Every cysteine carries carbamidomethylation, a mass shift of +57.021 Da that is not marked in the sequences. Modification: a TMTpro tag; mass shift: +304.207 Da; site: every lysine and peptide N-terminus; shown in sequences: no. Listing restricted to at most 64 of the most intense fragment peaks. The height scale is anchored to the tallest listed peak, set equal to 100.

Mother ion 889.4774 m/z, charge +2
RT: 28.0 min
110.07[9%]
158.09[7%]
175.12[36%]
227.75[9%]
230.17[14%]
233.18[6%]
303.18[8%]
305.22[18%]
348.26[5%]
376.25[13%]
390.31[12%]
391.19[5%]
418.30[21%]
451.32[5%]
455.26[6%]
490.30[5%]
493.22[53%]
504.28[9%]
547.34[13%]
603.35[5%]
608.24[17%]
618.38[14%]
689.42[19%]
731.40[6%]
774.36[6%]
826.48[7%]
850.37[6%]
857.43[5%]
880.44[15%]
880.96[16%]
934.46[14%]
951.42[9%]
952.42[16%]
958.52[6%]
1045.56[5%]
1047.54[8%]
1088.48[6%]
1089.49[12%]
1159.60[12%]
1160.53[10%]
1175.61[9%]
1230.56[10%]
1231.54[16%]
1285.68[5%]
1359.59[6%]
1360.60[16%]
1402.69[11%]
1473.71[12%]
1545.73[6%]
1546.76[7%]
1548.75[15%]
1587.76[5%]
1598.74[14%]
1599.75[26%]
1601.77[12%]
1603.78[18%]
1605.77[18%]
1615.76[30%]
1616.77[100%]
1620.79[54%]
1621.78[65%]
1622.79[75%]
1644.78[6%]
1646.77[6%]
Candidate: ANENSNIQVLSER (0.90)
Modifications: only the fixed ones
Elemental formula: C67[13C]7H125N21[15N]2O27
Intensity explained: 20%
Bond coverage: 11 of 12
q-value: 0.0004
Protein: Pre-mRNA 3'-end-processing factor FIP1 (FIP1L1, Q6UN15)
Location: 332-344
Protein's organism: Homo sapiens
Peak labels:
110.07[9%] none
158.09[7%] y1-NH3
175.12[36%] y1
227.75[9%] none
230.17[14%] none
233.18[6%] none
303.18[8%] none
305.22[18%] intact tag
348.26[5%] a1
376.25[13%] b1
390.31[12%] none
391.19[5%] y3
418.30[21%] none
451.32[5%] none
455.26[6%] none
490.30[5%] b2
493.22[53%] none
504.28[9%] y4
547.34[13%] none
603.35[5%] y5
608.24[17%] none
618.38[14%] none
689.42[19%] none
731.40[6%] y6
774.36[6%] none
826.48[7%] y7-H2O
850.37[6%] none
857.43[5%] none
880.44[15%] none
880.96[16%] prec-NH3^2
934.46[14%] b6
951.42[9%] none
952.42[16%] none
958.52[6%] y8
1045.56[5%] y9
1047.54[8%] b7
1088.48[6%] none
1089.49[12%] none
1159.60[12%] y10
1160.53[10%] none
1175.61[9%] b8
1230.56[10%] none
1231.54[16%] none
1285.68[5%] none
1359.59[6%] none
1360.60[16%] none
1402.69[11%] y12
1473.71[12%] none
1545.73[6%] none
1546.76[7%] none
1548.75[15%] none
1587.76[5%] none
1598.74[14%] none
1599.75[26%] none
1601.77[12%] none
1603.78[18%] none
1605.77[18%] none
1615.76[30%] none
1616.77[100%] none
1620.79[54%] none
1621.78[65%] none
1622.79[75%] none
1644.78[6%] none
1646.77[6%] none

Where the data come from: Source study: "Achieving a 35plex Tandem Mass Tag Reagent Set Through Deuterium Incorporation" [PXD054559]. Species: Homo sapiens. Recorded for this sample: material: cells. enzyme=trypsin. Spectra were acquired by HCD fragmentation.